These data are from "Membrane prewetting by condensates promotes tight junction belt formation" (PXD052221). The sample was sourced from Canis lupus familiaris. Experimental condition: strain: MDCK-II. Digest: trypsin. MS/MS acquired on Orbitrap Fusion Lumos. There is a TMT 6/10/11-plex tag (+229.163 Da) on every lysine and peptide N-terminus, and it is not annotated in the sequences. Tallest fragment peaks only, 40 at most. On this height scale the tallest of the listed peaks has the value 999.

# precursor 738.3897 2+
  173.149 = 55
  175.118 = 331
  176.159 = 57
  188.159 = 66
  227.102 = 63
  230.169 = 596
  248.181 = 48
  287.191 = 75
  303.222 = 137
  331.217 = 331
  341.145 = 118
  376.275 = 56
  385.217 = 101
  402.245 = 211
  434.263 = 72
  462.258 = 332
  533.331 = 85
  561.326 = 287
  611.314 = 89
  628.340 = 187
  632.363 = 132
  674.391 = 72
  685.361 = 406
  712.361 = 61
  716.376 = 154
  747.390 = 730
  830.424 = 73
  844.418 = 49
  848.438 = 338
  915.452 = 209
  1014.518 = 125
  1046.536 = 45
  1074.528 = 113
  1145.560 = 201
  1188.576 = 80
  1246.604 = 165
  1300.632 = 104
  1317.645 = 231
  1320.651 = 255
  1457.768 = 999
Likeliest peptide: TMVADTPENLR [near certain]
Molecular formula: C59[13C]4H107N16[15N]O21S
Matched intensity: 65%
Bonds covered: 9 of 10
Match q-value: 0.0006
Order not fixed by the main ion series: P7-E8
Interpreted peaks: b5+ 747.390; intact tag 230.169; b6+ 848.438; b2+ 462.258; y1+ 175.118; b1+ 331.217; b3+ 561.326; y3+ 402.245; y8+ 915.452; y10+ 1145.560; y5+ 628.340; a1+ 303.222; b4+ 632.363; y9+ 1014.518; internal PEN 341.145; b8+ 1074.528; y3-NH3+ 385.217; y5-NH3+ 611.314; a3+ 533.331; b9+ 1188.576; b6-H2O+ 830.424; a2+ 434.263; internal PE 227.102; y6-NH3+ 712.361; y7+ 844.418; a8+ 1046.536